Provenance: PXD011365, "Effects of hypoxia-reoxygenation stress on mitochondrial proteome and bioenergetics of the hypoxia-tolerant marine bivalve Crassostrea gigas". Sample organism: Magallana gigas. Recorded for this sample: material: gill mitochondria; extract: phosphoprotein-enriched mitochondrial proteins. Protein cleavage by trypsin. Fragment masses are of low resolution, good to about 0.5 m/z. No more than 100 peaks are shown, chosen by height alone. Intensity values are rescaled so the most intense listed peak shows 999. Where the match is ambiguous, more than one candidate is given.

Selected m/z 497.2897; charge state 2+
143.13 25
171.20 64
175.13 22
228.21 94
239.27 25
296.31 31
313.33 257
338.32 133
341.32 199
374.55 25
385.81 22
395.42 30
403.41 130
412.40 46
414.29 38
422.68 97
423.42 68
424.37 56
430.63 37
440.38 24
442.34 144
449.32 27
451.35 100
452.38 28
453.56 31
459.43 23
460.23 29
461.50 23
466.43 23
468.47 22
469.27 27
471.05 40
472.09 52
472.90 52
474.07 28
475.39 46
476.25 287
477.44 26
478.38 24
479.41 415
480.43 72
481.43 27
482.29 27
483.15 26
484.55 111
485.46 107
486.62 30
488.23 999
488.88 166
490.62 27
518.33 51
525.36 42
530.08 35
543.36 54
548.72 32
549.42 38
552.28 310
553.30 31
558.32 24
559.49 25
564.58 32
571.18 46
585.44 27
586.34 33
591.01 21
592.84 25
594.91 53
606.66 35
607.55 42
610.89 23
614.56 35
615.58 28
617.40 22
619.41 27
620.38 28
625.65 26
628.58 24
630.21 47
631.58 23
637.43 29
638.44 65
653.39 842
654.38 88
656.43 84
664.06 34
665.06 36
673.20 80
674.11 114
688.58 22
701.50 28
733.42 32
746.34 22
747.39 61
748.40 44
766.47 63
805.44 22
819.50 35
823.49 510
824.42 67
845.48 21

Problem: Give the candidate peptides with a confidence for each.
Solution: GLGLTTLYR
ID confidence: 99%

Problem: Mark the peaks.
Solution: 171.20 (b2) | 175.13 (y1) | 228.21 (b3) | 313.33 (a4) | 338.32 (y2) | 341.32 (b4) | 403.41 (y7-H2O²⁺) | 442.34 (b5) | 451.35 (y3) | 452.38 (y3 M+1) | 488.23 (precursor-H2O²⁺) | 525.36 (b6-H2O) | 543.36 (b6) | 552.28 (y4) | 553.30 (y4 M+1) | 638.44 (b7-H2O) | 653.39 (y5) | 654.38 (y5 M+1) | 656.43 (b7) | 766.47 (y6) | 819.50 (b8) | 823.49 (y7) | 824.42 (y7 M+1)

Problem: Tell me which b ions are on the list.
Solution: b2, b3, b4, b5, b6, b7 and b8.